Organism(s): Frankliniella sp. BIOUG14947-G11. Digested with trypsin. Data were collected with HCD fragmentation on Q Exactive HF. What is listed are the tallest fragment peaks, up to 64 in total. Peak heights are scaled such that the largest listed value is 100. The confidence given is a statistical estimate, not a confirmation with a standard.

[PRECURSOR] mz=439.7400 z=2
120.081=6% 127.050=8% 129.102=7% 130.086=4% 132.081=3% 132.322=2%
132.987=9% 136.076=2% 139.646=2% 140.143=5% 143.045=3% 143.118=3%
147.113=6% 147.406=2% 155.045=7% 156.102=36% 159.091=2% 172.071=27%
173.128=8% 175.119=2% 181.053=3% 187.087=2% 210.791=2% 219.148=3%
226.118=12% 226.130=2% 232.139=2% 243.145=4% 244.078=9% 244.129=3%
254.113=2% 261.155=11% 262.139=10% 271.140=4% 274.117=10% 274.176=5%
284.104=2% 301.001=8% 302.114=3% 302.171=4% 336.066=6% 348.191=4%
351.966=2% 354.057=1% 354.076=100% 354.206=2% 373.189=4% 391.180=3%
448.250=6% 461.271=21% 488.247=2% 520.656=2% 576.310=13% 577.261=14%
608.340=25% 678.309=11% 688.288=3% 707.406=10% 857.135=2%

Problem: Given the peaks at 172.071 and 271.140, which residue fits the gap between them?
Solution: Between the peaks lies a gap of 99.069, matching valine (V), for which the residue mass is 99.068.

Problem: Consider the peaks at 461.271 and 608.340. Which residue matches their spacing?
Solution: The peaks are 147.069 apart, matching phenylalanine (F) with residue mass 147.068.

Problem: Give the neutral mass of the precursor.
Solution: Evaluating 2 × (m/z − 1.00728) gives 877.465 Da.

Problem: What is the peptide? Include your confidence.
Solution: GNVFK[Lactyl]NK (confidence 0.90)

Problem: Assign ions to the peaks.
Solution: 120.081 Imm-F | 129.102 y1-18 | 130.086 y1-17 | 147.113 y1 | 155.045 b2-17 | 172.071 b2 | 243.145 a3 | 244.129 y2-17 | 254.113 b3-17 | 261.155 y2 | 271.140 b3 | 354.206 y5^2 | 461.271 y3 | 608.340 y4 | 707.406 y5

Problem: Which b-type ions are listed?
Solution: b2 and b3.

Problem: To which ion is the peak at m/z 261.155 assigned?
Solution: m/z 261.155 is labelled y2, which refers to the last 2 residues (NK), charge 1+.